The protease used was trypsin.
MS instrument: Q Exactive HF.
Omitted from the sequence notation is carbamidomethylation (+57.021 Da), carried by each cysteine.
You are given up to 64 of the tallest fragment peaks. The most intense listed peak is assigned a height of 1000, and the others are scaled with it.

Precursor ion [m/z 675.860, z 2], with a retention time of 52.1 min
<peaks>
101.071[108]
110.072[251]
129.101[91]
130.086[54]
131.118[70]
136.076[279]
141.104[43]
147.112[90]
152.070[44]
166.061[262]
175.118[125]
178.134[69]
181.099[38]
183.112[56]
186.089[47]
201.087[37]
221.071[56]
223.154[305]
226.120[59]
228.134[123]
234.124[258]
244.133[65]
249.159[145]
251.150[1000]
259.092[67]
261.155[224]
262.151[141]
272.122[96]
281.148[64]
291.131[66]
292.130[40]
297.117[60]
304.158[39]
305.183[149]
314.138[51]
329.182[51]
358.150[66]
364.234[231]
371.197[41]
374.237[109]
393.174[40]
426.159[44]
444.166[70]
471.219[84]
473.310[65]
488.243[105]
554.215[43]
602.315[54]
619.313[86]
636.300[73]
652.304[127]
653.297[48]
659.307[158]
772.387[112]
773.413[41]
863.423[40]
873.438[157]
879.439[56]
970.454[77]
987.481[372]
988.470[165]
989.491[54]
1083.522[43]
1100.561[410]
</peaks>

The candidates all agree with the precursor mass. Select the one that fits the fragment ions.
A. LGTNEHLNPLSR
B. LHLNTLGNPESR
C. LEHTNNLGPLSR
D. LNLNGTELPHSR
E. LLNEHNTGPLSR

Selected: B, LHLNTLGNPESR.

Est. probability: 0.99
Ion assignments: 175.118 [y1 +R], 262.151 [y2 +S], 488.243 [y4 +PE], 659.307 [y6 +GN], 772.387 [y7 +L], 873.438 [y8 +T], 987.481 [y9 +N], 1100.561 [y10 +L], 619.313 [y11(2+) +H], 251.150 [b2 +LH], 364.234 [b3 +L], 471.219 [y4-NH3], 970.454 [y9-NH3], 1083.522 [y10-NH3], 223.154 [a2], 228.134 [int LN], 329.182 [int LNT], 110.072 [immonium H]